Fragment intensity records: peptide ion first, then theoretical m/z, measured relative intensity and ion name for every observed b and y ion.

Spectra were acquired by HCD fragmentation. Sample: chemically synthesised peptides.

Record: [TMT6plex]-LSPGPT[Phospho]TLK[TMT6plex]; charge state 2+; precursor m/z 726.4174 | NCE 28
343.254(51) [b(1)]
376.276(36) [y(1)]
430.286(100) [b(2)]
489.360(10) [y(2)]
511.778(12) [y(7)^2]
527.339(5) [b(3)]
555.294(9) [y(8)^2]
584.361(10) [b(4)]
590.407(42) [y(3)]
862.427(2) [b(6)]
868.474(2) [y(5)]
1022.548(20) [y(7)]
1109.581(2) [y(8)]

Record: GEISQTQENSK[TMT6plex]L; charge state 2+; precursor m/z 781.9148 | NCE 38
187.071(48) [b(2)]
300.155(27) [b(3)]
387.187(22) [b(4)]
489.360(44) [y(2)]
576.392(67) [y(3)]
690.435(100) [y(4)]
716.367(6) [b(11)^2]
819.477(93) [y(5)]
947.536(68) [y(6)]
1048.584(90) [y(7)]
1176.642(18) [y(8)]
1263.674(21) [y(9)]

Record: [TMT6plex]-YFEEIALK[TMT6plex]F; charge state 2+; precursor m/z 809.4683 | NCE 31
393.234(38) [b(1)]
523.344(31) [y(2)]
540.302(22) [b(2)]
636.428(22) [y(3)]
669.345(25) [b(3)]
707.465(40) [y(4)]
726.929(100) [b(8)^2]
798.387(53) [b(4)]
820.549(25) [y(5)]
911.471(43) [b(5)]
949.592(24) [y(6)]
982.508(51) [b(6)]
1078.635(29) [y(7)]
1095.592(31) [b(7)]
1225.703(45) [y(8)]

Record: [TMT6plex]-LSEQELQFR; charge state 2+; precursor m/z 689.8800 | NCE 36
175.119(48) [y(1)]
322.187(12) [y(2)]
343.254(41) [b(1)]
430.286(14) [b(2)]
450.246(8) [y(3)]
559.329(33) [b(3)]
563.330(47) [y(4)]
687.387(36) [b(4)]
692.373(9) [y(5)]
816.430(100) [b(5)]
820.431(27) [y(6)]
929.514(43) [b(6)]
949.474(13) [y(7)]
1036.506(75) [y(8)]
1057.573(37) [b(7)]
1204.641(20) [b(8)]

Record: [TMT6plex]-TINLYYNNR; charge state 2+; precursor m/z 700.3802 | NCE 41
175.119(60) [y(1)]
289.162(11) [y(2)]
331.218(96) [b(1)]
403.205(10) [y(3)]
444.302(44) [b(2)]
558.345(100) [b(3)]
566.268(12) [y(4)]
671.429(68) [b(4)]
729.331(12) [y(5)]
834.492(29) [b(5)]
842.416(8) [y(6)]
956.458(15) [y(7)]
1069.542(13) [y(8)]

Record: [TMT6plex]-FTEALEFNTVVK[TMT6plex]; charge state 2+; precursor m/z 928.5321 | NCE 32
376.276(100) [y(1)]
377.239(44) [b(1)]
475.344(63) [y(2)]
478.286(23) [b(2)]
574.413(23) [y(3)]
607.329(54) [b(3)]
675.460(20) [y(4)]
678.366(54) [b(4)]
789.503(26) [y(5)]
791.450(43) [b(5)]
920.493(71) [b(6)]
936.572(33) [y(6)]
1065.614(26) [y(7)]
1067.561(20) [b(7)]
1178.698(16) [y(8)]
1181.604(14) [b(8)]
1249.735(17) [y(9)]
1282.652(13) [b(9)]
1378.778(8) [y(10)]
1381.720(12) [b(10)]
1479.826(15) [y(11)]
1480.788(20) [b(11)]

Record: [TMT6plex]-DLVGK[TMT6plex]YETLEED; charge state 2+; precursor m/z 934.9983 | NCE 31
134.045(2) [y(1)]
345.197(30) [b(1)]
458.281(17) [b(2)]
557.350(27) [b(3)]
567.850(11) [b(6)^2]
614.371(4) [b(4)]
632.371(53) [b(7)^2]
682.895(52) [b(8)^2]
739.437(57) [b(9)^2]
803.958(100) [b(10)^2]
868.480(86) [b(11)^2]
971.629(4) [b(5)]
1134.692(2) [b(6)]
1263.735(4) [b(7)]
1312.647(10) [y(9)]
1411.715(4) [y(10)]
1524.799(3) [y(11)]

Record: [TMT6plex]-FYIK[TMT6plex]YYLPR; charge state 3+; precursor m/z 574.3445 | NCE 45
175.119(61) [y(1)]
272.172(44) [y(2)]
377.239(48) [b(1)]
385.256(15) [y(3)]
505.826(100) [b(4)^2]
534.824(3) [y(6)^2]
540.302(54) [b(2)]
548.319(12) [y(4)]
587.357(47) [b(5)^2]
591.366(6) [y(7)^2]
653.386(25) [b(3)]
668.889(14) [b(6)^2]
672.898(12) [y(8)^2]
711.382(16) [y(5)]